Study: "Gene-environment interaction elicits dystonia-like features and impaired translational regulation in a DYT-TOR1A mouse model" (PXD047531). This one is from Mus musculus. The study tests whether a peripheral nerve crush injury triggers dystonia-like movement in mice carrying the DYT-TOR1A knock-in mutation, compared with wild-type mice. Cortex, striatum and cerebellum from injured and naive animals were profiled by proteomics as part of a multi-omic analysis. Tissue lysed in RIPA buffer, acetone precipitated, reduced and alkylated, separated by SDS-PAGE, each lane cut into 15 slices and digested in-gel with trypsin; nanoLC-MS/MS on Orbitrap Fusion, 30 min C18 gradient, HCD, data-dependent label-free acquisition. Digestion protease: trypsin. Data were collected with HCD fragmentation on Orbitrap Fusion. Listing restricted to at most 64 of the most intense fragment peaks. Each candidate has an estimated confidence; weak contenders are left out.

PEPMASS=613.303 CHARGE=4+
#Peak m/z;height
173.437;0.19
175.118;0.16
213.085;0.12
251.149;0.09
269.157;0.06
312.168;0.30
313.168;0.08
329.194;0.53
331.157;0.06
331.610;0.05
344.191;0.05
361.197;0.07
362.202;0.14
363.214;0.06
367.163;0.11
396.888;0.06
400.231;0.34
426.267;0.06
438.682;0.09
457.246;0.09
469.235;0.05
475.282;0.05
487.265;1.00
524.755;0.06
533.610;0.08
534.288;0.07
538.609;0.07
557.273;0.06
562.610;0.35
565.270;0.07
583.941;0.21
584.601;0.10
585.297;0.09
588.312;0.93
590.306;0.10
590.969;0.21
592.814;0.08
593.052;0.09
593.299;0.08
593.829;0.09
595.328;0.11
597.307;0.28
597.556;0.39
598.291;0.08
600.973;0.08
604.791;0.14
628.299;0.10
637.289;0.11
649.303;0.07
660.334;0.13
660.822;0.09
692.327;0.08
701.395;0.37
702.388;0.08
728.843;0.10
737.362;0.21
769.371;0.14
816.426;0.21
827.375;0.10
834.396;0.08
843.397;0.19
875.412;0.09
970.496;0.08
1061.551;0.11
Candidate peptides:
* GDM(+15.99)EDRRPPGQKPGPDLTSAPGR 0.99
Explained intensity: 54%; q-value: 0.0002; Neutral mass: 2449.183 Da; Stretches of unproven order: G1-R7, P8-K12, P21-G22
Peaks accounted for: {"175.12": "y1", "312.17": "y3-NH3", "329.19": "y3", "367.16": "PGPD internal", "400.23": "y4", "438.68": "b7²⁺", "457.25": "y9²⁺", "487.27": "y5", "583.94": "b16³⁺", "588.31": "y6", "597.31": "prec-CH4SO⁴⁺", "597.56": "prec-CH4SO⁴⁺ M+1", "692.33": "b12²⁺", "701.40": "y7", "769.37": "b14²⁺", "816.43": "y8", "875.41": "b16²⁺", "970.50": "y10"}